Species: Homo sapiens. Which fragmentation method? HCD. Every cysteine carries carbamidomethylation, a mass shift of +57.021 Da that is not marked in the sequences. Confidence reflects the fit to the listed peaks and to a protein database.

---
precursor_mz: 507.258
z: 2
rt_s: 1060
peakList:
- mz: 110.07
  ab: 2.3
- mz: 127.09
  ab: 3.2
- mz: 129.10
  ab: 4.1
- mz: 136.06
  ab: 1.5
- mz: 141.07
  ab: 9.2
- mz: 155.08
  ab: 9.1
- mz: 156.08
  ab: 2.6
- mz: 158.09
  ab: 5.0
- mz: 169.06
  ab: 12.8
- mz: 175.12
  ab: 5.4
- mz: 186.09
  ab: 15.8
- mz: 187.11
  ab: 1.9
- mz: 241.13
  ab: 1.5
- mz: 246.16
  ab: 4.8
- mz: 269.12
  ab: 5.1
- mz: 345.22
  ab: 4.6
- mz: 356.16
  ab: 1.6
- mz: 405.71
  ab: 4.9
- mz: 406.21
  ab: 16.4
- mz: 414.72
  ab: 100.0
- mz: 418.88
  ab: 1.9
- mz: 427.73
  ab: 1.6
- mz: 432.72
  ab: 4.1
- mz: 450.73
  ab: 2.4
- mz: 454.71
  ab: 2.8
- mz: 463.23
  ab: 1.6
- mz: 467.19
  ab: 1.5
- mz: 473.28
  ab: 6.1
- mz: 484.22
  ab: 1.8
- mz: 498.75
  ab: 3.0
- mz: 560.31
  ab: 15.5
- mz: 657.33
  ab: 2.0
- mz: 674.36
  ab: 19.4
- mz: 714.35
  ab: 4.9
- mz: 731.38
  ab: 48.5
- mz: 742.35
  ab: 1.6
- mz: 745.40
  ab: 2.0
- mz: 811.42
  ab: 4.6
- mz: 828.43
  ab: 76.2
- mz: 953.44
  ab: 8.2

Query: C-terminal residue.
Arginine (R)

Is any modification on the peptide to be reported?
No, none.

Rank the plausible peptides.
ANPGNSQVAR
Match confidence: 99%

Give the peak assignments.
mz,ion
127.09,internal PG-CO
155.08,internal PG
158.09,a2
169.06,b2-NH3
175.12,y1
186.09,b2
246.16,y2
269.12,internal NPG
345.22,y3
356.16,internal PGNS
405.71,y8-H2O 2+
406.21,y8-NH3 2+
414.72,y8 2+
473.28,y4
484.22,internal PGNSQ
498.75,precursor-NH3 2+
560.31,y5
657.33,y6-NH3
674.36,y6
714.35,y7-NH3
731.38,y7
828.43,y8

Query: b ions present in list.
b2.